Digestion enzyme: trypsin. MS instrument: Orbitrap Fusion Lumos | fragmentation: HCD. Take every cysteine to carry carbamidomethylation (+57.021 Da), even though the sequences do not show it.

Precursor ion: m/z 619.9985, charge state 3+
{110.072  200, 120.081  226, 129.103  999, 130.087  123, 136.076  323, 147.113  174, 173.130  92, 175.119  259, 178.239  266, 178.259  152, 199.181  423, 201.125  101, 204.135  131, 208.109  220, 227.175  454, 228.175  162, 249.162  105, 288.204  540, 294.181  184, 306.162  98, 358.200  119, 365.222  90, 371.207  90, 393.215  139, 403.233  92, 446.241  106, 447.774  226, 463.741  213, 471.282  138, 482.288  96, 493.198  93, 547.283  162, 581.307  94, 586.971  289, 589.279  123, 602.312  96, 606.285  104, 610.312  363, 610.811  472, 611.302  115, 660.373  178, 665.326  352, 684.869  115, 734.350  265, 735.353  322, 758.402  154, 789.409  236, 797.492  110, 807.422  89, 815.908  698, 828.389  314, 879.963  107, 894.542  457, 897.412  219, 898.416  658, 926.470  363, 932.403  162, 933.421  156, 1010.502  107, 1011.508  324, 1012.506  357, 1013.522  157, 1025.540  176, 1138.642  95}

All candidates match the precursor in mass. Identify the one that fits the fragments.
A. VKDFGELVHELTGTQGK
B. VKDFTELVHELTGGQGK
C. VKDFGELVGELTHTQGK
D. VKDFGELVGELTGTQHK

VKDFTELVHELTGGQGK, candidate B. b and y ions that find a matching peak: 9 for A, 14 for B, 8 for C and 7 for D.

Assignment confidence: firm, 99%
Explained peaks: 147.11 is y1; 204.14 is y2; 446.24 is y5; 547.28 is y6; 660.37 is y7; 789.41 is y8; 926.47 is y9; 463.74 is y9++; 1025.54 is y10; 1138.64 is y11; 684.87 is y13++; 758.40 is y14++; 815.91 is y15++; 879.96 is y16++; 586.97 is y16+++; 228.18 is b2; 129.10 is y1-H2O; 130.09 is y1-NH3; 371.21 is y4-H2O; 493.20 is int(DFTE); 110.07 is imm(H); 120.08 is imm(F)